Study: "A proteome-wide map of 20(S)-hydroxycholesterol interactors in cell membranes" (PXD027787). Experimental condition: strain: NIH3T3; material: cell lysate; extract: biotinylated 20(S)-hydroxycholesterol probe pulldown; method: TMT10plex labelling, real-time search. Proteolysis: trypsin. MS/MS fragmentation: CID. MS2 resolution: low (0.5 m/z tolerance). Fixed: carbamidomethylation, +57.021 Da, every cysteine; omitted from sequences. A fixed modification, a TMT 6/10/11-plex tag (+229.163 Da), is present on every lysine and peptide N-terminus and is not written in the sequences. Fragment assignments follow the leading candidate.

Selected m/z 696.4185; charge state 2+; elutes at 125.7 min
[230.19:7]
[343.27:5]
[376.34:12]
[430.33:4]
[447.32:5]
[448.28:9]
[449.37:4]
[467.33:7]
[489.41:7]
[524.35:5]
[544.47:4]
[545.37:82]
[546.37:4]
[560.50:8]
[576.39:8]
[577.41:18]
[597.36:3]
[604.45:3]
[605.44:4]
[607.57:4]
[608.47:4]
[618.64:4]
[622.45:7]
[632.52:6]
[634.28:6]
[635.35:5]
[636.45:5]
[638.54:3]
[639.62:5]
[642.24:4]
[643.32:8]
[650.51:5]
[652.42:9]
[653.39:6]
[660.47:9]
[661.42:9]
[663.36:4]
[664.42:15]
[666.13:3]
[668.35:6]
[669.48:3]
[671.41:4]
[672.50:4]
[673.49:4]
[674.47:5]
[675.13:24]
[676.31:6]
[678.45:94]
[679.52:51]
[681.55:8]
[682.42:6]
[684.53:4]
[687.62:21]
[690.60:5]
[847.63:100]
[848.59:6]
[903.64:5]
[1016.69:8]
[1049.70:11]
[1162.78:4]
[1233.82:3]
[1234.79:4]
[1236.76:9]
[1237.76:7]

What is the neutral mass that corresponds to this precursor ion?
Taking the proton mass 1.00728 off the m/z and then multiplying by 2 gives 1390.822 Da.

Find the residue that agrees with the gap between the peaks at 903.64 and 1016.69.
The spacing comes out at 113.05. That corresponds to leucine or isoleucine (L/I), residue mass 113.08.

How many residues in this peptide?
8 amino acid residues.

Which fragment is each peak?
376.34 -> y(1) +K | 489.41 -> y(2) +I | 636.45 -> y(3) +F | 847.63 -> y(5) +PN | 1049.70 -> y(7) +SD | 343.27 -> b(1) +I | 430.33 -> b(2) +S | 545.37 -> b(3) +D | 903.64 -> b(6) +PNF | 1016.69 -> b(7) +I | 687.62 -> parent-H2O++ | 546.37 -> b(3) M+1 | 848.59 -> y(5) M+1

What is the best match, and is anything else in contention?
ISDPNFIK, 99%

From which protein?
Phosphatidylinositol 4-kinase type 2-alpha (Pi4k2a, Q2TBE6), residues 388 to 395.

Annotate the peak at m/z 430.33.
The m/z 430.33 peak is b(2), meaning the first 2 residues (IS), charge 1+.

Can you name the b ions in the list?
b1, b2, b3, b6 and b7.

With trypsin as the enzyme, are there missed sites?
No site was missed.